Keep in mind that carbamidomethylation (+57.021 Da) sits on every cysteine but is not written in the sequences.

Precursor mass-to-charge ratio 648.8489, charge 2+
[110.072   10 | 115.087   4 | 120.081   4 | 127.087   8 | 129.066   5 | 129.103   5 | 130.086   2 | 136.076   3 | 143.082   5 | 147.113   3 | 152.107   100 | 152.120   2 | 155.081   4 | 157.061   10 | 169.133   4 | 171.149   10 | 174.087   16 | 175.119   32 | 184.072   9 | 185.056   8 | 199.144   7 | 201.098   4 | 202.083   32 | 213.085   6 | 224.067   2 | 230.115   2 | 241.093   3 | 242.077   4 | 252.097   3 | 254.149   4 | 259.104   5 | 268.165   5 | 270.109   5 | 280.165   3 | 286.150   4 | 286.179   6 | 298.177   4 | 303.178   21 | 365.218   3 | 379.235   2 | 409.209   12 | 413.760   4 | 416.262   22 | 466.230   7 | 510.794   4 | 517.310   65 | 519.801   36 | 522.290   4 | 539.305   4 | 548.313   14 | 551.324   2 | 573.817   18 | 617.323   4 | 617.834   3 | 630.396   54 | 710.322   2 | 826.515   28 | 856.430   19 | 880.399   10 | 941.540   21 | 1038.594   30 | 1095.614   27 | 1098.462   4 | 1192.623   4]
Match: NSGPDK[Crotonyl]LTLQR
P(correct): 0.99
PTMs: crotonylation on K6; Theoretical neutral mass: 1295.6834 Da; Matched intensity: 64%; Backbone bonds with an ion: 9 of 10; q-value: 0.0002; From protein: Translation initiation factor IF-2 (infB, P0A706); Protein positions: 53-63; Species: Escherichia coli; Neutral mass: 1295.683 Da; Order taken from the database: N1-S2
Ions assigned:
y4	517.31
y5	630.40
y8^2	519.80
b2	202.08
y1	175.12
y8	1038.59
y6	826.52
y9	1095.61
y3	416.26
y2	303.18
y7	941.54
a2	174.09
y9^2	548.31
internal PDK[Crotonyl]	409.21
b2-H2O	184.07
b2-NH3	185.06
internal GP-CO	127.09
internal GPDK[Crotonyl]	466.23
internal PD	213.09
internal GPD	270.11
b3	259.10
b3-NH3	242.08
internal GP	155.08
y2-NH3	286.15
internal PDK[Crotonyl]L	522.29
y9-H2O^2	539.31
y8-H2O^2	510.79
y6^2	413.76
b3-H2O	241.09

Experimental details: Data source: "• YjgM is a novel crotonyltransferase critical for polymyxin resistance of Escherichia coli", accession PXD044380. The analysed material came from Escherichia coli. Recorded for this sample: material: whole-cell protein; genotype: wild type; extract: crotonyl-lysine peptide enrichment. Digestion: trypsin. These are HCD spectra acquired on Q Exactive.